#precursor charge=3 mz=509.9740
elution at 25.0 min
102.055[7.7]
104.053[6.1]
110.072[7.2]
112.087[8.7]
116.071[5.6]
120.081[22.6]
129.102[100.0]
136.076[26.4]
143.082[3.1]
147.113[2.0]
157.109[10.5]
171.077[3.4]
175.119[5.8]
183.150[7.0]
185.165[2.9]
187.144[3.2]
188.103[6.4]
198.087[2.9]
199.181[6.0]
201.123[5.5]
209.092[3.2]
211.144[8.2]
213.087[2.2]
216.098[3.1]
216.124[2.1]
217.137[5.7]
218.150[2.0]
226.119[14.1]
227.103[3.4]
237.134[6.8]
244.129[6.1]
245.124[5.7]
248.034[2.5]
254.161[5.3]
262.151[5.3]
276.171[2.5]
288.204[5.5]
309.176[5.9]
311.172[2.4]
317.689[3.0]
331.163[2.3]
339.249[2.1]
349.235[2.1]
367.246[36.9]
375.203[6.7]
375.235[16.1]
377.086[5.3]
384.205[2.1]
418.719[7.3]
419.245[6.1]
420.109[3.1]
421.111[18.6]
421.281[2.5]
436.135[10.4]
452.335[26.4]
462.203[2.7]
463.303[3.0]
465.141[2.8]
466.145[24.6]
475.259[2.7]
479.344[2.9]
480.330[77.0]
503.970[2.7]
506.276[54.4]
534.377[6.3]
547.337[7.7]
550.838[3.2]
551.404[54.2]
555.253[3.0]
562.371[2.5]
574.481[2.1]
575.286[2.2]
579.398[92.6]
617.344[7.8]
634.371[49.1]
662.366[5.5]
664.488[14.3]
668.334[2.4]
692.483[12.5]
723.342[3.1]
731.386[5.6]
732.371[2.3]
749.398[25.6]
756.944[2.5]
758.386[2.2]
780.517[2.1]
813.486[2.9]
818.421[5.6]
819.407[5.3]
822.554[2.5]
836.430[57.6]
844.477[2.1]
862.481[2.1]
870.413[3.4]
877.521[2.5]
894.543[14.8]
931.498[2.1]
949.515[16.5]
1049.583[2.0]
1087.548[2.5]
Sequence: RPIIVISDKMLRS (confidence 99%)
Mods: none
Chemical formula: C67H122N20O18S
Calculated monoisotopic mass: 1526.8967 Da
Error: +2.3 ppm
Source protein: Tumor necrosis factor alpha-induced protein 3 (TNFAIP3, P21580)
Residues: 205-217
Observed mass: 1526.900 Da
Stretches of unproven order: R1-P2, R12-S13
Assigned peaks:
| m/z | ion |
|---|---|
| 262.151 | y2 |
| 375.235 | y3 |
| 506.276 | y4 |
| 634.371 | y5 |
| 317.689 | y5^2 |
| 749.398 | y6 |
| 375.203 | y6^2 |
| 836.430 | y7 |
| 418.719 | y7^2 |
| 949.515 | y8 |
| 475.259 | y8^2 |
| 254.161 | b2 |
| 367.246 | b3 |
| 480.330 | b4 |
| 579.398 | b5 |
| 692.483 | b6 |
| 894.543 | b8 |
| 245.124 | y2-NH3 |
| 617.344 | y5-NH3 |
| 309.176 | y5-NH3^2 |
| 731.386 | y6-H2O |
| 732.371 | y6-NH3 |
| 818.421 | y7-H2O |
| 819.407 | y7-NH3 |
| 931.498 | y8-H2O |
| 237.134 | b2-NH3 |
| 349.235 | b3-H2O |
| 175.119 | b3-H2O^2 |
| 463.303 | b4-NH3 |
| 562.371 | b5-NH3 |
| 877.521 | b8-NH3 |
| 339.249 | a3 |
| 452.335 | a4 |
| 551.404 | a5 |
| 664.488 | a6 |
| 503.970 | parent-H2O^3 |
| 183.150 | PI-CO internal |
| 201.123 | IS internal |
| 211.144 | PI internal |
| 244.129 | DK internal |
| 331.163 | SDK internal |
| 462.203 | SDKM internal |
| 104.053 | immonium M |
| 112.087 | immonium R-NH3 |

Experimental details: Sample from Homo sapiens. Sample details: strain: EBV-transformed B-lymphoblastoid cell line; material: cells; medium: RPMI with 10% fetal calf serum; extract: HLA-DQ bound peptides, anti-DQ affinity purification and acid elution; method: nano-LC C18, Q Exactive data-dependent acquisition, positive mode. Fragmentation method: HCD.